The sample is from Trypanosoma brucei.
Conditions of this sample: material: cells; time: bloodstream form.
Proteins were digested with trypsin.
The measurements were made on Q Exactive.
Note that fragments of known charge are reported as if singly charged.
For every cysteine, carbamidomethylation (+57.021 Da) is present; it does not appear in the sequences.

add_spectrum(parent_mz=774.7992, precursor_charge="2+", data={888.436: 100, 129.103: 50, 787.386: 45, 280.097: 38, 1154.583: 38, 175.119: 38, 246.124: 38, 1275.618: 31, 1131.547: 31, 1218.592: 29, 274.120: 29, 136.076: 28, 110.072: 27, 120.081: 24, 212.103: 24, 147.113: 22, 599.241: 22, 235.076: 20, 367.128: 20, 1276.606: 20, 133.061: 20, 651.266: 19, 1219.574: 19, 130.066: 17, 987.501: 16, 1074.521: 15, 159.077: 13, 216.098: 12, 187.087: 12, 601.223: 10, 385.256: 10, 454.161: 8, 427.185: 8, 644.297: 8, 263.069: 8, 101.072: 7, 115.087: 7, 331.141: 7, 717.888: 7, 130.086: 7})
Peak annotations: 133.061 (y1 +N), 280.097 (y2 +M(ox)), 367.128 (y3 +S), 454.161 (y4 +S), 601.223 (y5 +F), 216.098 (y2-CH4SO), 263.069 (y2-NH3), 159.077 (a2), 101.072 (Q immonium), 120.081 (F immonium), 136.076 (Y immonium)
Candidate peptides:
#1 ADPNGSQDYFSSM(ox)N, 90%
Modifications: oxidation on M13
Protein match: thioredoxin-dependent peroxiredoxin (Tb09.160.4250, Q38EX8)
Residues: 186-199
Taxon: Trypanosoma brucei